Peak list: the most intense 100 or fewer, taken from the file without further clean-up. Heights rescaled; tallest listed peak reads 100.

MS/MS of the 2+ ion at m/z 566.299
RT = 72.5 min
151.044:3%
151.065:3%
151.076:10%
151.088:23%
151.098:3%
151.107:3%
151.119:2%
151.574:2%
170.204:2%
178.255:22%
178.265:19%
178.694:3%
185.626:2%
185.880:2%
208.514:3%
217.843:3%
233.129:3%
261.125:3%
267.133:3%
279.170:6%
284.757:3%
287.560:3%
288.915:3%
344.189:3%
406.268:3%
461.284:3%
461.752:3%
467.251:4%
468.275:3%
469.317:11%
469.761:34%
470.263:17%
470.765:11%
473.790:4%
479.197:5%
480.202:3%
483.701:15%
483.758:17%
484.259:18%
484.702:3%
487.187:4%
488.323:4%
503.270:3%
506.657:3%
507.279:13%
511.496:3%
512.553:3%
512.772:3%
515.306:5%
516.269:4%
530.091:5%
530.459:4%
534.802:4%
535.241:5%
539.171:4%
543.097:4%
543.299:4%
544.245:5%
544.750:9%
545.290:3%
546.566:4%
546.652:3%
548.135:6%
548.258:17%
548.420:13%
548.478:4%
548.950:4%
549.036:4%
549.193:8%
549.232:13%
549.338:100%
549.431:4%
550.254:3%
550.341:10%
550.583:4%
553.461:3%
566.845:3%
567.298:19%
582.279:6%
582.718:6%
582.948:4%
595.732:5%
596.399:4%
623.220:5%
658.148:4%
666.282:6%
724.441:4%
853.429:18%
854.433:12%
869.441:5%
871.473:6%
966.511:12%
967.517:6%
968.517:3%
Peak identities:
ion	m/z
y2	279.170
y6	724.441
y7	871.473
b2	261.125
b4	479.197
b7	853.429
b8	966.511
b8²⁺	483.758
a2	233.129
b4 iso1	480.202
b8²⁺ iso1	484.259
b7 iso1	854.433
b8 iso1	967.517
b8 iso2	968.517
Putative peptide: PYM[Oxidation]AKFVIF
Conf.: 90%
Calculated mass: 1130.5834 Da
Share of listed intensity explained: 17%
Organism: Homo sapiens
Measured neutral mass: 1130.583 Da
Order taken from the database: P1-Y2, K5-V7

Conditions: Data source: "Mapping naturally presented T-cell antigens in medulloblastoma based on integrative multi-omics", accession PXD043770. organism=Homo sapiens. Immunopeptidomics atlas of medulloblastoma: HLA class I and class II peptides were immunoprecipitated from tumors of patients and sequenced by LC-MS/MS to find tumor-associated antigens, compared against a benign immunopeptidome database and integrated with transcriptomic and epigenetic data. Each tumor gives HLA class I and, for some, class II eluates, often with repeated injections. Sample conditions: material: brain tumor tissue; clinical group: medulloblastoma; extract: HLA class I immunoprecipitation (W6/32). No protease was used to prepare these peptides. The instrument in this experiment was Orbitrap Fusion Lumos; ions were fragmented by CID.